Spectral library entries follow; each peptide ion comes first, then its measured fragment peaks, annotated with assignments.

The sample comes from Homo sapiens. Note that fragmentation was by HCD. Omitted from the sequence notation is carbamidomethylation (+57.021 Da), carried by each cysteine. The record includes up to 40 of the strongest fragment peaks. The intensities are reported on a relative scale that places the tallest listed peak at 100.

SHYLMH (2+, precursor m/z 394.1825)
110.06 3
110.07 68 Imm-H
122.07 2
136.08 2 Imm-Y
150.07 2
152.08 9
156.08 100 y1
166.06 9
167.09 11
179.09 11
180.08 5
190.06 2
195.09 9
197.10 18 a2
207.09 6 b2-H2O
208.07 19
225.10 70 b2
249.16 9 internal YL-CO
269.11 10 y2-H2O
273.14 5 internal HY-CO
277.16 11 internal YL
278.67 2
287.12 34 y2
301.13 6 internal HY
305.99 2
350.67 22 y5^2+
351.17 24
370.15 2 b3-H2O
388.16 35 b3
396.20 6
400.20 6 y3
414.22 2 internal HYL
442.21 2
473.25 2 a4
483.24 2
501.25 11 b4
545.26 2 y4-H2O
546.26 3
563.27 20 y4
632.29 2 b5
Assignment confidence: 99%

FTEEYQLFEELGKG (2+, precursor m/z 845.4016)
120.08 100 Imm-F
129.10 27
136.08 33 Imm-Y
143.12 22
167.09 18
169.13 16
175.12 13
176.11 47
186.12 16 y2-H2O
197.13 14
204.13 29 y2
213.09 14 internal TE-H2O
221.13 57 a2
231.10 26 internal TE
231.11 63 b2-H2O
241.08 14 internal EE-H2O
249.12 32 b2
254.15 33
259.09 29 internal EE
261.16 59 y3
277.12 13 internal FE
292.13 24 internal YQ
339.24 23
360.14 15 internal TEE
360.16 27 b3-H2O
374.24 35 y4
378.17 11 b3
403.16 15 internal EYQ-H2O
406.16 17 internal FEE
421.17 15 internal EYQ
503.28 21 y5
507.21 12 b4
632.33 27 y6
779.39 38 y7
892.48 29 y8
1003.51 15 y9-NH3
1183.60 15 y10
1303.72 12
1304.72 19
1361.73 12
Assignment confidence: 99%

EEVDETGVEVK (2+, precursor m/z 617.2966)
86.10 6
102.06 19 a1
129.07 6
129.10 7 y1-H2O
130.09 8 y1-NH3
147.11 20 y1
167.08 5
195.08 11
213.09 19
215.10 26 internal VD
217.08 7 internal DE-CO
231.10 44 a2
241.08 42 b2-H2O
245.08 26 internal DE
246.18 25 y2
259.09 65 b2
312.16 16
340.15 18 b3-H2O
344.15 8 internal EVD
346.12 6 internal DET
357.21 15 y3-H2O
375.22 24 y3
387.19 6 internal ETGV
409.17 9
427.18 5
429.71 6 y8-H2O^2+
455.18 16 b4-H2O
474.29 7 y4
508.78 8
531.31 48 y5
631.26 6
632.36 57 y6
685.27 7 b6-H2O
724.28 6
730.33 5
743.40 11 y7-H2O
761.41 40 y7
858.42 11 y8-H2O
876.43 100 y8
975.50 53 y9
Assignment confidence: 99%